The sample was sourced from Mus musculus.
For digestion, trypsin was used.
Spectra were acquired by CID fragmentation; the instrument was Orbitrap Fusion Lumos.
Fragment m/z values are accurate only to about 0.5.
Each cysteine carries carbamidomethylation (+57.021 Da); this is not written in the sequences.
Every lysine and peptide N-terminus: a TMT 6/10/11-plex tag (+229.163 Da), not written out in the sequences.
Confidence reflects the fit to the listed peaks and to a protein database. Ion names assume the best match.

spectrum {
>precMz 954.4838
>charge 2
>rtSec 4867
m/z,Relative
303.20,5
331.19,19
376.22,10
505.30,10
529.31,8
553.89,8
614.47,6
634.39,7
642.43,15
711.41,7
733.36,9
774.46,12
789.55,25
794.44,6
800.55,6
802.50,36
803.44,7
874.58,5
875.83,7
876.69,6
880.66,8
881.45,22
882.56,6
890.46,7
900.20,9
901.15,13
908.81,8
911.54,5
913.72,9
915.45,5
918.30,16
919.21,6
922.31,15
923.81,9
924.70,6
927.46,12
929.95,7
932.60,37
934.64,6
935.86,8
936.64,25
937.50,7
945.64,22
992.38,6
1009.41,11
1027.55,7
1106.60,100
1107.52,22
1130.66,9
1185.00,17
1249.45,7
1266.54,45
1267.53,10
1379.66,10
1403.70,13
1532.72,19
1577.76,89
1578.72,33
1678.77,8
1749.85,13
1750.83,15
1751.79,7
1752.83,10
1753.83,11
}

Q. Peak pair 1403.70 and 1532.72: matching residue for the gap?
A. The gap is 129.02, which matches glutamate (E), residue mass 129.04.

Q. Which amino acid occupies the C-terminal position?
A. Lysine, i.e. K.

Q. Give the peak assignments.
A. 376.22 y1+ | 505.30 y2+ | 634.39 y3+ | 794.44 y4+ | 881.45 y5+ | 1009.41 y6+ | 1106.60 y7+ | 553.89 y7++ | 1266.54 y8+ | 1379.66 y9+ | 1577.76 y11+ | 789.55 y11++ | 331.19 b1+ | 529.31 b3+ | 642.43 b4+ | 802.50 b5+ | 1027.55 b7+ | 1403.70 b10+ | 1532.72 b11+ | 303.20 a1+ | 614.47 a4+ | 774.46 a5+ | 945.64 p-H2O++ | 803.44 b5+ 13C | 882.56 y5+ 13C | 1107.52 y7+ 13C | 1267.53 y8+ 13C | 1578.72 y11+ 13C

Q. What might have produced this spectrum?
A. TPTLCPQSCEEK - very high, 99%

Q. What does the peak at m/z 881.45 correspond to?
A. The signal at m/z 881.45 corresponds to y5+, namely the last 5 residues (SCEEK), charge 1+.

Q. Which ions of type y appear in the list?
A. y1, y2, y3, y4, y5, y6, y7, y8, y9 and y11.